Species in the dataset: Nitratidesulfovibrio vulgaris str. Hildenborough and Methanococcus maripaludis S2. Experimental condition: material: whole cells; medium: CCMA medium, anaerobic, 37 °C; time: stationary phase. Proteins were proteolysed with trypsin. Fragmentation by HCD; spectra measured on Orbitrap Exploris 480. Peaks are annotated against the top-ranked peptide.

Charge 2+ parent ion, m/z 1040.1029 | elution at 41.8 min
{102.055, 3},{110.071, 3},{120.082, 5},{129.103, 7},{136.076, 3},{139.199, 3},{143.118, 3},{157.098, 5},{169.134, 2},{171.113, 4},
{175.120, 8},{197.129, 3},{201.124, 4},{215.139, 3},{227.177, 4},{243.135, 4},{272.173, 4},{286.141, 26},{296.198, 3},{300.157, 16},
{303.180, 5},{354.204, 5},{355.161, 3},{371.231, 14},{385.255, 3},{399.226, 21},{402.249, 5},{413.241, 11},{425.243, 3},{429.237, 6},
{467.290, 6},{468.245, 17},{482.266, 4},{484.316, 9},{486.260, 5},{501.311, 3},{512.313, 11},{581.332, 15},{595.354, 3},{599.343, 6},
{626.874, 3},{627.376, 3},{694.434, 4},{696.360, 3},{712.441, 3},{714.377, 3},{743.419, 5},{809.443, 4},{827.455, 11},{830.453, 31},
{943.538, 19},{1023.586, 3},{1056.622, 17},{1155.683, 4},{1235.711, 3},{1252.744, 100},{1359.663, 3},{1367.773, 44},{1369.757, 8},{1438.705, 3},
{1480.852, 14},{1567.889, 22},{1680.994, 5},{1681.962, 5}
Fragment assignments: 175.120 [y1+]; 303.180 [y2+]; 402.249 [y3+]; 743.419 [y6+]; 830.453 [y7+]; 943.538 [y8+]; 1056.622 [y9+]; 1155.683 [y10+]; 1252.744 [y11+]; 626.874 [y11++]; 1367.773 [y12+]; 1480.852 [y13+]; 1567.889 [y14+]; 157.098 [b2+]; 286.141 [b3+]; 399.226 [b4+]; 512.313 [b5+]; 599.343 [b6+]; 827.455 [b8+]; 1023.586 [b10+]; 1235.711 [y11-NH3+]; 581.332 [b6-H2O+]; 809.443 [b8-H2O+]; 129.103 [a2+]; 371.231 [a4+]; 484.316 [a5+]; 169.134 [int. PV-CO]; 197.129 [int. PV]; 201.124 [int. LS]; 215.139 [int. EI-CO]; 227.177 [int. IL]; 243.135 [int. EI]; 300.157 [int. GEI]; 413.241 [int. GEIL]; 425.243 [int. LDPV]; 429.237 [int. LSLD]; 102.055 [E immonium]; 627.376 [y11++ M+1]
Likeliest peptide: VGEILSLDPVLISNQVVQR
Certainty: 99%
Modified residues: none | Precursor mass error: +8.5 ppm | Cleavages seen: 15 of 18 | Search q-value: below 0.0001 | Measured neutral mass: 2078.191 Da | Order taken from the database: V1-G2, N14-V16